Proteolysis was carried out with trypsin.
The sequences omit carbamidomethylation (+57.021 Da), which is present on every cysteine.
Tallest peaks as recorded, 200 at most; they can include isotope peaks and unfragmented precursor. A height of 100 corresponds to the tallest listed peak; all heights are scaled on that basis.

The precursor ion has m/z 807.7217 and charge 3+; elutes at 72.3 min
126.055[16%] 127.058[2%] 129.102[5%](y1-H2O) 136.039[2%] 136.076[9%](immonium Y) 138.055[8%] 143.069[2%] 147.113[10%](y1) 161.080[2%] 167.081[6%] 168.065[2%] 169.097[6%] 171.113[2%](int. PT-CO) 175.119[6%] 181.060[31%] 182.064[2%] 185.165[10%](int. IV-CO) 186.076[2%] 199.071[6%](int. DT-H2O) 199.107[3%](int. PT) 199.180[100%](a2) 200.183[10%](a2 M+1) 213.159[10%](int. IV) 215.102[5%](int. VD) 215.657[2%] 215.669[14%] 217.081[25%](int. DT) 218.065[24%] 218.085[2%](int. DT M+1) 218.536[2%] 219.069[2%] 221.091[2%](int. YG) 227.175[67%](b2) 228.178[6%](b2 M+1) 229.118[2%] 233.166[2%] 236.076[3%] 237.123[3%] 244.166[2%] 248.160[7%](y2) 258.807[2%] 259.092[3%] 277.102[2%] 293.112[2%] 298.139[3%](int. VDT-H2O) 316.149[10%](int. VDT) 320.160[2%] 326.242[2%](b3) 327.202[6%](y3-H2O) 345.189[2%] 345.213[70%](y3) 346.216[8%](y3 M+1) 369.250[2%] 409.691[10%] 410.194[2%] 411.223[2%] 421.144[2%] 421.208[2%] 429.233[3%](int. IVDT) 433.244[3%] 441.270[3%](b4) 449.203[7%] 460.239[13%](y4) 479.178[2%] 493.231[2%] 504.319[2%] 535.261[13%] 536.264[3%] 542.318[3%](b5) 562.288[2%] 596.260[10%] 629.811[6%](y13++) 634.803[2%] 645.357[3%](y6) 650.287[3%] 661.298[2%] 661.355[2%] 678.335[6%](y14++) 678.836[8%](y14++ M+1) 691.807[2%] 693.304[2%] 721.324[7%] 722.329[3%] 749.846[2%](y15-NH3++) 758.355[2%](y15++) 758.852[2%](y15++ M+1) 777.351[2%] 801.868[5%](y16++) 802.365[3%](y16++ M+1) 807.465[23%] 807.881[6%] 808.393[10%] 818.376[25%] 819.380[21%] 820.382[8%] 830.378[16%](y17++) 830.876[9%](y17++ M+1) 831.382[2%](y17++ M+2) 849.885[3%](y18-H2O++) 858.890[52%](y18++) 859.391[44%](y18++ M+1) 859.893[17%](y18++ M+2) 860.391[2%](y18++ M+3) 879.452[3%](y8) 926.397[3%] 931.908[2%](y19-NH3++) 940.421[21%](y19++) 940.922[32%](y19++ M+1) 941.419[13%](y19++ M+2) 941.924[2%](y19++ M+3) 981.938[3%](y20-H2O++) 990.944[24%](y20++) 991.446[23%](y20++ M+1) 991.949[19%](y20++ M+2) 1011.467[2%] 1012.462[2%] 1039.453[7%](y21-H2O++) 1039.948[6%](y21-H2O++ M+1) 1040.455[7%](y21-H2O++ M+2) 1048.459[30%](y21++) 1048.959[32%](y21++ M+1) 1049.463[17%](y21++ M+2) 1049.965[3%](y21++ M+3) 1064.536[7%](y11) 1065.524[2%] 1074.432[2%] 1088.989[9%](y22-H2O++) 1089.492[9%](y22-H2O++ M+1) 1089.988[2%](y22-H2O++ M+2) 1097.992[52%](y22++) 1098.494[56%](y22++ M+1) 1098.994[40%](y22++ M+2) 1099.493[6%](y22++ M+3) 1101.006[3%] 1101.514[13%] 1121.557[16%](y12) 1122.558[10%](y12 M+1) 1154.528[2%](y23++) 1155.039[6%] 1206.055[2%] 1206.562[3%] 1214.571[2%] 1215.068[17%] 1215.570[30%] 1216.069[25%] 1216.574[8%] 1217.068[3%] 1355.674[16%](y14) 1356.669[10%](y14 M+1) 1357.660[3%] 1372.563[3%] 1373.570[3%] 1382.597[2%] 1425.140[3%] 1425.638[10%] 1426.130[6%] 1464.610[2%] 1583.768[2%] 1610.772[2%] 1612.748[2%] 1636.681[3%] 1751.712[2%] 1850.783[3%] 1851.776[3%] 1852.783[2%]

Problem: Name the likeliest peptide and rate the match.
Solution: IIVDTYGGSCPHGGGAFSGKDPTK
Estimated confidence: high

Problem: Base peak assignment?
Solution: m/z 199.180 is labelled a2, which refers to the first 2 residues (II), charge 1+, minus CO.

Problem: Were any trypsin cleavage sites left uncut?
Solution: 1 skipped, after K20.

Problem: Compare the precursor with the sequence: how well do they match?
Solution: The deviation from the calculated m/z of 807.7216 is +0.1 ppm.

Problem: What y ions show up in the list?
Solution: y1, y2, y3, y4, y6, y8, y11, y12, y13, y14, y15, y16, y17, y18, y19, y20, y21, y22 and y23.